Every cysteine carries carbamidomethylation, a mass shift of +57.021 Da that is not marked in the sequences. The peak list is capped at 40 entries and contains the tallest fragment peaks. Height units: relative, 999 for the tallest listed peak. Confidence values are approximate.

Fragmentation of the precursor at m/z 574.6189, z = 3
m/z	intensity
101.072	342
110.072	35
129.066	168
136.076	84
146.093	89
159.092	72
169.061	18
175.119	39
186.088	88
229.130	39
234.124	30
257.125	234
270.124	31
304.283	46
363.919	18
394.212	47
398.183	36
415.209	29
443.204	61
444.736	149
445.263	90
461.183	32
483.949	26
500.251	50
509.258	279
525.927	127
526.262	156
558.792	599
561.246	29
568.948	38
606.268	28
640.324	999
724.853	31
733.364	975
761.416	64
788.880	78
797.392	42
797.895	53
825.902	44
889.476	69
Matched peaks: 101.072 a2+, 129.066 b2+, 136.076 imm Y, 159.092 imm W, 175.119 y1+, 186.088 internal-GQ, 229.130 a3+, 257.125 b3+, 394.212 y8++, 415.209 a4+, 443.204 b4+, 444.736 y9++, 445.263 y4+, 500.251 y10-H2O++, 509.258 y10++, 558.792 y11++, 606.268 b5+, 640.324 y12++, 724.853 y13-NH3++, 733.364 y13++, 788.880 y14-NH3++, 797.392 y14++, 797.895 y14++ isotope, 825.902 y15++
Possible peptides:
#1 AGQWYVETGVADRGGR: secure, 99%
PTMs: none; Formula: C74H112N24O24; Intensity explained: 85%; Bonds covered: 10 of 15; Protein match: Zinc finger and BTB domain-containing protein 37 (ZBTB37, Q5TC79); Residues: 217-232; Organism: Homo sapiens; Precursor neutral mass: 1720.835 Da; Stretches of unproven order: G9-D12, R13-G15

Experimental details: organism=Homo sapiens. Recorded for this sample: strain: U2OS; material: cells; method: Q Exactive HF; fraction: F3. Digested with trypsin. The technique used to fragment the peptides was HCD.